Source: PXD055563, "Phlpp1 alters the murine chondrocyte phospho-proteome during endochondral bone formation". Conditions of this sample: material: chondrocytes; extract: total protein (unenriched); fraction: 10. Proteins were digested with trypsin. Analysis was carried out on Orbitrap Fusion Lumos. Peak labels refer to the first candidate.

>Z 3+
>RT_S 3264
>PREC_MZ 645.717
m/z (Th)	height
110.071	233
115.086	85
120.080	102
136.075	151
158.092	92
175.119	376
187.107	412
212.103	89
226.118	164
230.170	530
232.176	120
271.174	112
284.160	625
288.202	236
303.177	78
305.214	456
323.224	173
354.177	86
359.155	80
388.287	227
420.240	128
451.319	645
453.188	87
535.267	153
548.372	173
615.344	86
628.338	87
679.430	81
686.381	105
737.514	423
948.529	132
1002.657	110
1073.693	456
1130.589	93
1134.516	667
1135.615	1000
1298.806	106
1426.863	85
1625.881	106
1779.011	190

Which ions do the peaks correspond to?
y1 +K(+304.21) = 451.319, y3 +EV = 679.430, y6 +PGD = 948.529, b1 +(+304.21)-K(+304.21) = 737.514, imm Y = 136.075, intact tag = 305.214

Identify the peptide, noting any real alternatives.
(+304.21)-K(+304.21)YSPGDEVK(+304.21)
Confidence in the match: confident

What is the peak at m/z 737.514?
The m/z 737.514 peak is b1, meaning the first residue (K), charge 1+.

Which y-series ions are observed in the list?
y1, y3 and y6.

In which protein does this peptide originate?
Protein RRP5 homolog (Pdcd11, Q6NS46), residues 496 to 504.

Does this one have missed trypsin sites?
The count is 1, after K1.